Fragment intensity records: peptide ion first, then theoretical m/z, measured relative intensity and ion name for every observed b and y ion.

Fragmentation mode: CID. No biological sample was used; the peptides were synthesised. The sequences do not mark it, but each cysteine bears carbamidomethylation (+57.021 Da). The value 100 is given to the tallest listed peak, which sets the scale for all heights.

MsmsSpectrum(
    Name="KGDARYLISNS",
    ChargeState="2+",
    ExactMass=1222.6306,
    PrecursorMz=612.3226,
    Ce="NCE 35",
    peaks=[
    (186.124, 3, "b2"),
    (220.093, 9, "y2"),
    (301.151, 35, "b3"),
    (307.125, 15, "y3"),
    (402.722, 9, "b7(2+)"),
    (420.209, 15, "y4"),
    (459.264, 65, "b8(2+)"),
    (502.780, 50, "b9(2+)"),
    (519.764, 9, "y9(2+)"),
    (528.289, 18, "b5"),
    (533.293, 12, "y5"),
    (548.275, 9, "y10(2+)"),
    (559.801, 91, "b10(2+)"),
    (691.352, 9, "b6"),
    (696.356, 9, "y6"),
    (804.436, 44, "b7"),
    (852.457, 9, "y7"),
    (917.520, 100, "b8"),
    (923.495, 82, "y8"),
    (1004.552, 15, "b9"),
    (1038.521, 15, "y9"),
    (1095.543, 74, "y10")
]
)

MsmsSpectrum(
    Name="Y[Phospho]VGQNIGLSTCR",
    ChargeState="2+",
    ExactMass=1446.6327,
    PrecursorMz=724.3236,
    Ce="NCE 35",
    peaks=[
    (335.150, 6, "y2"),
    (343.105, 9, "b2"),
    (400.127, 2, "b3"),
    (436.197, 14, "y3"),
    (523.229, 60, "y4"),
    (524.764, 6, "y9(2+)"),
    (528.185, 7, "b4"),
    (553.275, 22, "y10(2+)"),
    (602.809, 8, "y11(2+)"),
    (636.313, 12, "y5"),
    (642.228, 12, "b5"),
    (693.335, 100, "y6"),
    (755.312, 44, "b6"),
    (806.419, 19, "y7"),
    (812.334, 7, "b7"),
    (920.462, 30, "y8"),
    (925.418, 28, "b8"),
    (1012.450, 6, "b9"),
    (1048.520, 4, "y9"),
    (1105.542, 38, "y10"),
    (1113.498, 3, "b10"),
    (1273.528, 3, "b11")
]
)

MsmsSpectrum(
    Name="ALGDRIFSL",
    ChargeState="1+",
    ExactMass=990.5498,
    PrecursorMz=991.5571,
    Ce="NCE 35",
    peaks=[
    (357.177, 1, "b4"),
    (479.286, 3, "y4"),
    (513.278, 23, "b5"),
    (626.362, 6, "b6"),
    (635.388, 100, "y5"),
    (750.414, 2, "y6"),
    (773.430, 8, "b7"),
    (807.436, 5, "y7"),
    (860.462, 23, "b8"),
    (920.520, 2, "y8")
]
)

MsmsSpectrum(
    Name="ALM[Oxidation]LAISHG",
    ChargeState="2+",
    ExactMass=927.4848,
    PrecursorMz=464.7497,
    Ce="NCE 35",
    peaks=[
    (185.128, 20, "b2"),
    (213.098, 17, "y2"),
    (242.629, 2, "y5(2+)"),
    (300.130, 36, "y3"),
    (332.164, 38, "b3"),
    (372.689, 100, "y7(2+)"),
    (413.214, 70, "y4"),
    (427.234, 55, "b8(2+)"),
    (429.231, 15, "y8(2+)"),
    (445.248, 28, "b4"),
    (484.251, 56, "y5"),
    (516.285, 46, "b5"),
    (597.336, 77, "y6"),
    (629.369, 24, "b6"),
    (716.401, 11, "b7"),
    (744.371, 62, "y7")
]
)